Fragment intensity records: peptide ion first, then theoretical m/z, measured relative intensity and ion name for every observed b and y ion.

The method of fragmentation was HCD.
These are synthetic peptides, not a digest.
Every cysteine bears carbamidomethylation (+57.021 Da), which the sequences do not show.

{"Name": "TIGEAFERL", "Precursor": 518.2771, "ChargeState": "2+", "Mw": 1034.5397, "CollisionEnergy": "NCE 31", "mz": [215.139,272.160,288.203,417.246,564.314,635.351,764.394,821.415,934.499], "y": [11,3,3,2,6,14,5,100,2], "ion": ["b2","b3","y2","y3","y4","y5","y6","y7","y8"]}

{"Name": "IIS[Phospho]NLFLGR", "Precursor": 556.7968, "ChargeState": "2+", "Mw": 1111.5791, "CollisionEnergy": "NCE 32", "mz": [175.119,227.175,232.140,345.224,394.174,492.293,500.255,508.217,605.377,621.301,719.420,886.418,999.502], "y": [11,28,38,44,7,100,1,3,32,3,34,75,4], "ion": ["y1","b2","y2","y3","b3","y4","y8²⁺","b4","y5","b5","y6","y7","y8"]}

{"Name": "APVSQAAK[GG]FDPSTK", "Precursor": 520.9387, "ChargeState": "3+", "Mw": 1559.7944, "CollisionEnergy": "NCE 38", "mz": [147.113,169.097,248.160,268.166,335.193,355.198,432.245,468.743,483.256,504.261,547.272,554.293,625.330,647.325,694.341,936.479,1007.516,1078.553,1293.643], "y": [7,15,14,4,10,2,100,3,12,1,11,10,3,3,23,5,5,5,1], "ion": ["y1","b2","y2","b3","y3","b4","y4","y7²⁺","b5","y8²⁺","y5","b6","b7","y11²⁺","y6","y7","y8","y9","y11"]}